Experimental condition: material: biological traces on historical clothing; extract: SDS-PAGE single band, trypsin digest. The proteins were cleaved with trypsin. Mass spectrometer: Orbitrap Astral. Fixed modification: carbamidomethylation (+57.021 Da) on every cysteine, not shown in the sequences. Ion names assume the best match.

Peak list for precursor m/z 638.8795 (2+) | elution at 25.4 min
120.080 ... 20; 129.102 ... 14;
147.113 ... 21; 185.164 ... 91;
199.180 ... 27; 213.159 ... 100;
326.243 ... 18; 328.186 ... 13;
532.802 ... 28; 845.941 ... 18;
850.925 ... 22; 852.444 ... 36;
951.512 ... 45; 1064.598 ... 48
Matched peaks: b2 (213.16); a2 (185.16); y9 (1064.60); y8 (951.51); y7 (852.44); y9 2+ (532.80); y1 (147.11); F immonium (120.08); b3 (326.24); y1-H2O (129.10); int(IVD) (328.19)
Candidate: VLIVDDKFSLK (90%)
PTMs: none; Explained intensity: 87%; Backbone bonds with an ion: 4 of 10; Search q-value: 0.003; Residues the ladder does not order: V1-L2, D5-L10